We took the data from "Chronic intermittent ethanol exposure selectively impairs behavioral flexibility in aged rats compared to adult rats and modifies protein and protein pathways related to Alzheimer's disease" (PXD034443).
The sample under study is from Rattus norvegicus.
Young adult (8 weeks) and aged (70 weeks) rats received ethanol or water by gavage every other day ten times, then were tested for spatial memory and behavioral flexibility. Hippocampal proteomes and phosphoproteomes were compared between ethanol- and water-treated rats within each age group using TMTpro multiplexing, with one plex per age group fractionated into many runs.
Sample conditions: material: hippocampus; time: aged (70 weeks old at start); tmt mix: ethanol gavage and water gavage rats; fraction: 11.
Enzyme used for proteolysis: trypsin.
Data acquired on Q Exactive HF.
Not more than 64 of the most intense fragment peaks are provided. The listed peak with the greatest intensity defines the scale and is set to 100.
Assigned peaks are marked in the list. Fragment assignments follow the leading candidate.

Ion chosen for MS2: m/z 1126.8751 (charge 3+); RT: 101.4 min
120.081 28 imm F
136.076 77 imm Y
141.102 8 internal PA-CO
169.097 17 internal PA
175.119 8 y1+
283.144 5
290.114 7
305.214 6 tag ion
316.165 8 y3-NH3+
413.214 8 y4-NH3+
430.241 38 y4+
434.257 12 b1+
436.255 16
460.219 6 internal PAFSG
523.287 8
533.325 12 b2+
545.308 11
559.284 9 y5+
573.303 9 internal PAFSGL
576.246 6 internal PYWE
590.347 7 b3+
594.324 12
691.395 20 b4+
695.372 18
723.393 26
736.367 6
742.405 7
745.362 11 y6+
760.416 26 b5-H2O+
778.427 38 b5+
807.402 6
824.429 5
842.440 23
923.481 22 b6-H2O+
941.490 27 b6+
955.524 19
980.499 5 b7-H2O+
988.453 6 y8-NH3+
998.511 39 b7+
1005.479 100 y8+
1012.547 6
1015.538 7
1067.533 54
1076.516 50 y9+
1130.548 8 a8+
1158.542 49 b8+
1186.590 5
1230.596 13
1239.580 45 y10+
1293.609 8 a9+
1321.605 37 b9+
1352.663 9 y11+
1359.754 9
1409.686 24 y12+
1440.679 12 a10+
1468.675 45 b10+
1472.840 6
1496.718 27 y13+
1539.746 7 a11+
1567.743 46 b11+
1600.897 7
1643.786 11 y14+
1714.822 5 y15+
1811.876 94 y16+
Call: [TMTpro]-EVGTSYGC[Carbamidomethyl]YFVPAFSGLYAPYWEPSAR
Assignment confidence: near certain
PTMs: a TMTpro tag on the N-terminus and carbamidomethylation on C8
Elemental formula: C153[13C]7H221N33[15N]2O44S
Matched intensity: 79%
Protein: Glycerol kinase (Gk, Q63060)
Residues: 357-383
Organism: Rattus norvegicus